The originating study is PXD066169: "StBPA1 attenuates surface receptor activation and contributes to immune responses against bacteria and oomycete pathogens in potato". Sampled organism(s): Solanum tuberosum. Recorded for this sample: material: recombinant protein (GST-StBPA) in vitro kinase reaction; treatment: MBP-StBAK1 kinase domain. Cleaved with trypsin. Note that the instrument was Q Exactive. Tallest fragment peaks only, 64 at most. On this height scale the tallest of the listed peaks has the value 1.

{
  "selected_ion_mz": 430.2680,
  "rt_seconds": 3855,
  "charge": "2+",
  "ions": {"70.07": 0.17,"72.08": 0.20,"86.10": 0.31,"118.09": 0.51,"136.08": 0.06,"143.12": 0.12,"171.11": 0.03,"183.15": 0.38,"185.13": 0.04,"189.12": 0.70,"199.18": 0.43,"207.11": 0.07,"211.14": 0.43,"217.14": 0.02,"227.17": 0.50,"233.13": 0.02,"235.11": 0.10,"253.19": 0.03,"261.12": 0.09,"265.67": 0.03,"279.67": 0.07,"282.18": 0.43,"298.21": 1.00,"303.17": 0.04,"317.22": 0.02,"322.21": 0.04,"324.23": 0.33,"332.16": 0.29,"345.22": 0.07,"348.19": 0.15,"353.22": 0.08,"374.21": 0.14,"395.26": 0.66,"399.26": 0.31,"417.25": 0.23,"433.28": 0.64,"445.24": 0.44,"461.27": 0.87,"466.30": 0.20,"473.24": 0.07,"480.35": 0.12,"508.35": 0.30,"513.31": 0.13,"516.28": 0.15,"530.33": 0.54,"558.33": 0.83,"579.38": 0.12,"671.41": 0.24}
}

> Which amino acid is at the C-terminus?
It is valine (V).

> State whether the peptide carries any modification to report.
No, there is none to report.

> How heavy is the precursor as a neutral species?
Result 858.521 Da; calc: (m/z − 1.00728) × 2.

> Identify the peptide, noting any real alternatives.
LIAYPIAV
Assignment confidence: 0.99

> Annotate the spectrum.
70.07,immonium P
72.08,immonium V
86.10,immonium L/I
118.09,y1
136.08,immonium Y
171.11,y2-H2O
183.15,internal PI-CO
185.13,internal IA
189.12,y2
199.18,a2
207.11,internal AY-CO
211.14,internal PI
227.17,b2
233.13,internal YP-CO
235.11,internal AY
261.12,internal YP
282.18,internal PIA
298.21,b3
332.16,internal AYP
348.19,internal IAY
374.21,internal YPI
399.26,y4
433.28,a4
445.24,internal IAYP
461.27,b4
530.33,a5
558.33,b5
671.41,b6